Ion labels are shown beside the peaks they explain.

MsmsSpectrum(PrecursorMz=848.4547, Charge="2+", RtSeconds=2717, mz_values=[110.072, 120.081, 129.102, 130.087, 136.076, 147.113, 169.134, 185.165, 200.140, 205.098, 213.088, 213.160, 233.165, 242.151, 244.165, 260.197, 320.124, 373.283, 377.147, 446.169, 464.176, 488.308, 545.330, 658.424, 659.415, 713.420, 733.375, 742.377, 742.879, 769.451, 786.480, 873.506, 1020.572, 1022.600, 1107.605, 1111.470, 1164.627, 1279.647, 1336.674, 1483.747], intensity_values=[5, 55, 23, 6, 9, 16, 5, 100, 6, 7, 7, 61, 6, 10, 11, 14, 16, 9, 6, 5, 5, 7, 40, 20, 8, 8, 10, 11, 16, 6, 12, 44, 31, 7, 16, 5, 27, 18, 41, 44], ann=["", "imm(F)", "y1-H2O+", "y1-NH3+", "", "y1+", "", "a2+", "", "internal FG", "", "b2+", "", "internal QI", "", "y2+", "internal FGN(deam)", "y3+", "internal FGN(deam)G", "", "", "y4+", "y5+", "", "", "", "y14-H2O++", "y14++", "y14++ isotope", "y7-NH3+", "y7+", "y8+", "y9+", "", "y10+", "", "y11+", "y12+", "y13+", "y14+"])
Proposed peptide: VIFGN(deam)GSFSQIGDILK
How sure: confident
Mods: deamidation on N5; Monoisotopic mass: 1694.8879 Da; Mass error: +4.1 ppm; Intensity explained: 86%; Bonds covered: 13 of 15; Neutral mass: 1694.895 Da

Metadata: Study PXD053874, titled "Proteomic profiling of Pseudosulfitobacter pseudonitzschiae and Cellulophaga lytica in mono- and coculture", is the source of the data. Species in the dataset: Cellulophaga lytica and Pseudosulfitobacter pseudonitzschiae. Experimental condition: material: cells from agar colonies; medium: RMAR agar (1.2% agar). The digest was prepared with trypsin. Fragmentation was carried out by HCD, with Orbitrap Exploris 480 as the instrument.